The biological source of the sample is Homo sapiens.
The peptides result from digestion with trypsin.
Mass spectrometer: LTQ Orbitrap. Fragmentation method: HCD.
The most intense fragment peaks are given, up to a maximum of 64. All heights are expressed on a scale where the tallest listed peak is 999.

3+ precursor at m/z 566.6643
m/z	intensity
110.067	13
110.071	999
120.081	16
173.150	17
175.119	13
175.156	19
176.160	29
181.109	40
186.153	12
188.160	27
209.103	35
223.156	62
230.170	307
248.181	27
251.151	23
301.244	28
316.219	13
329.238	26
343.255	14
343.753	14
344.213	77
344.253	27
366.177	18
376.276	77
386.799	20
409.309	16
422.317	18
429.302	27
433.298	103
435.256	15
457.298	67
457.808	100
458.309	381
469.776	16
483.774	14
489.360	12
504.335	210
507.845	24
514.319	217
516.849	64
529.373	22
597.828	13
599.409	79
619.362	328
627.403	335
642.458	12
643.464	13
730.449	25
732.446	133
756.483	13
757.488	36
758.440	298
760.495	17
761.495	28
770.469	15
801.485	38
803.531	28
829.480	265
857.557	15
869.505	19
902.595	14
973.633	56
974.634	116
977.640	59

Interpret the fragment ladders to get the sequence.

The precursor m/z of 566.6643 at charge 3+ translates to a neutral mass of 1696.971 Da.

Stepping through the y ions from the C-terminus, beginning from water plus a proton (19.018):
y1 376.276: +357.258 = K(+229.16)
y2 433.298: +57.022 = G
y3 504.335: +71.037 = A
y4 619.362: +115.027 = D
y5 732.446: +113.084 = L/I
y6 869.505: +137.059 = H
Gap from the last y ion to MH+: 828.47 = an unassigned stretch

The b ladder begins at 1.007 (a proton) and is read from the N-terminus:
b1 344.213: +343.206 = N with the terminal +229.16
b2 457.298: +113.085 = L/I
b3 514.319: +57.021 = G
b4 627.403: +113.084 = L/I
b5 758.440: +131.037 = M
b6 829.480: +71.040 = A

Assigned peptide [TMT6plex]-NIGIMAHIDAGK[TMT6plex], theoretical mass 1696.970 Da. The mass differences alone cannot distinguish L from I.

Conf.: 99%
Identified fragments:
110.071	H immonium
627.403	b4
619.362	y4
230.170	cleaved tag
758.440	b5
829.480	b6
514.319	b3
504.335	y3
732.446	y5
433.298	y2
599.409	a4
376.276	y1
344.213	b1
457.298	b2
223.156	int. HI-CO
181.109	int. AH-CO
801.485	a6
209.103	int. AH
429.302	a2
730.449	a5
251.151	int. HI
869.505	y6
366.177	int. HID
435.256	y6²⁺
483.774	b7²⁺
597.828	b9²⁺
316.219	a1